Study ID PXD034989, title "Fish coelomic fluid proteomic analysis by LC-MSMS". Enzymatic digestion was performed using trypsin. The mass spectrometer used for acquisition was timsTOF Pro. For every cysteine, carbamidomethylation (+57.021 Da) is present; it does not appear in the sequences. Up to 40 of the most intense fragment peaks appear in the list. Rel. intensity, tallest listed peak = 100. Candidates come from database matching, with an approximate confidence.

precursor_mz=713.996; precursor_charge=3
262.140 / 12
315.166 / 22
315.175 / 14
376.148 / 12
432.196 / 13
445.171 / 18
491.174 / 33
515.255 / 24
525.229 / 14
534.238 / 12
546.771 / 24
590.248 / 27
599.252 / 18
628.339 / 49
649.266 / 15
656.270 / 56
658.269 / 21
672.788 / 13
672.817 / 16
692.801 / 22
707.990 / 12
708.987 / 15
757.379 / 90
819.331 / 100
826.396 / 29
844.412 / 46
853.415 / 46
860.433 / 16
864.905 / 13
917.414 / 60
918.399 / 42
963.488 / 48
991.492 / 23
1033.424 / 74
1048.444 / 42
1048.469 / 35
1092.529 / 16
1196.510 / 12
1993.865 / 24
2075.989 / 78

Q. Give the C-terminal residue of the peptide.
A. Residue: lysine (K).

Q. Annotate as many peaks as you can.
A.
262.140 → y2 +DK
917.414 → y8
1048.444 → y9 +M
515.255 → b5
628.339 → b6 +L
757.379 → b7 +E
844.412 → b8 +S
1092.529 → b10 +FT
546.771 → b10(2+)
1993.865 → b18
853.415 → y8-64
826.396 → b8-18
707.990 → p-18(3+)

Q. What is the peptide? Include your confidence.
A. RAETGLESFTMGM[Oxidation]NHLSDK (firm)
Probable second peptide in the scan: ETYDVYCYADK, 2+, precursor 713.80. Ions: y5 656.270, y6 819.331, y7 918.399, y8 1033.424